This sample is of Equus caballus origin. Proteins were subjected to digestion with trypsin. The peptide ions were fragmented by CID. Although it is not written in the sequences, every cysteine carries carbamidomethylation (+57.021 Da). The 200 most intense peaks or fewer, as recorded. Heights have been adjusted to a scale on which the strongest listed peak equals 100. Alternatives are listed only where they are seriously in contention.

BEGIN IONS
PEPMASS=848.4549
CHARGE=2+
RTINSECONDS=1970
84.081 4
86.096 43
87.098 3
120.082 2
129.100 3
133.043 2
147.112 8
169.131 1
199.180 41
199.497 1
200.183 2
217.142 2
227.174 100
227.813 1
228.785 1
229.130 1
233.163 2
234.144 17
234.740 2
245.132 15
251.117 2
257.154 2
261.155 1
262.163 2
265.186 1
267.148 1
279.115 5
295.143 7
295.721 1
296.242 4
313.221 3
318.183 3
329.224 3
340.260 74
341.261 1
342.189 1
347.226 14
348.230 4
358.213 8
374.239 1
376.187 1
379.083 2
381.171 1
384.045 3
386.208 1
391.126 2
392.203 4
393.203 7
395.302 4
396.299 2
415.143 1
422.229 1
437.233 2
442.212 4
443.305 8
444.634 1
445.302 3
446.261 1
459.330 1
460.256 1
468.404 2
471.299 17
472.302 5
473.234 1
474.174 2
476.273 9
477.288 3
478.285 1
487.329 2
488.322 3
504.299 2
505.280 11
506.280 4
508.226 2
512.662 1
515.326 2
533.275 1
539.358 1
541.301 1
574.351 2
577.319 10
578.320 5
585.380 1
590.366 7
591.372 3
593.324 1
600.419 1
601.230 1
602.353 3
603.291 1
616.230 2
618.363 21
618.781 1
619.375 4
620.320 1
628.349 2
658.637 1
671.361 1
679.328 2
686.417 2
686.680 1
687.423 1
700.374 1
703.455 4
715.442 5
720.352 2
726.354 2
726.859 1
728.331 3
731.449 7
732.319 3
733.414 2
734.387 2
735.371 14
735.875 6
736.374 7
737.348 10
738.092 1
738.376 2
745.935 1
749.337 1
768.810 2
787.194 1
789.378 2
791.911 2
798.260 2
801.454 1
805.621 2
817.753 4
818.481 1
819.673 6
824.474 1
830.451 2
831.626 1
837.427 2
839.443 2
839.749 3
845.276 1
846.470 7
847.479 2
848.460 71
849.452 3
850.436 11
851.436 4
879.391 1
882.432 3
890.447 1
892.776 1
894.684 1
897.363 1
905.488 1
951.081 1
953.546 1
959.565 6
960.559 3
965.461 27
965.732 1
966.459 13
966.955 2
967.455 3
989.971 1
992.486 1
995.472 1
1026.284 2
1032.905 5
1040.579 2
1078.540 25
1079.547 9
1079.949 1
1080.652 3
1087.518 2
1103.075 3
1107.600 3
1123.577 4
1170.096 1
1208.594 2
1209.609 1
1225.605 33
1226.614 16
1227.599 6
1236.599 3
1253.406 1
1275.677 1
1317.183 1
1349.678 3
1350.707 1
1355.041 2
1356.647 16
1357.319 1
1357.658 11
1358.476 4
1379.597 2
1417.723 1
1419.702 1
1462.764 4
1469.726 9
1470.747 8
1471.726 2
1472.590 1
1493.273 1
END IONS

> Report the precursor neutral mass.
The m/z less the proton mass (1.00728), all multiplied by 2, is 1694.895 Da.

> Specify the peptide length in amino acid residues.
It contains 14 residues.

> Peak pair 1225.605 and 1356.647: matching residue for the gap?
The gap equals 131.042 and corresponds to methionine (M), which has a residue mass of 131.040.

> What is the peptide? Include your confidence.
- ILLMFLDICTELSK (99%)

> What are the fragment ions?
b2	227.174
b3	340.260
p^2+	848.460
immonium L/I	86.096
a2	199.180
y10	1225.605
y8	965.461
y9	1078.540
b5	618.363
b4	471.299
y2	234.144
y10 13C	1226.614
y11	1356.647
internal LM	245.132
y12^2+	735.371
y3	347.226
y8 13C	966.459
internal LLMF	505.280
y7	850.436
y11 13C	1357.658
y6	737.348
y5	577.319
y12	1469.726
y9 13C	1079.547
y4	476.273
internal LLM	358.213
y1	147.112
a4	443.305
b6	731.449
b7	846.470
y12^2+ 13C2	736.374
y12^2+ 13C	735.875
b8	959.565
internal MF	279.115
b4 13C	472.302
y5 13C	578.320
immonium K-NH3	84.081
b12	1462.764
a6	703.455
y3 13C	348.230
y7 13C	851.436
internal LLMF 13C	506.280
y1-H2O	129.100
y8 13C2	967.455
b11	1349.678
a2 13C	200.183
b7 13C	847.479
p-H2O^2+	839.443
y10-NH3	1208.594
immonium F	120.082
y13^2+	791.911
y12-H2O^2+	726.354
immonium C(cam)	133.043
internal CTE	391.126
a7	818.481
y12-H2O^2+ 13C	726.859
b3 13C	341.261
internal FLD	376.187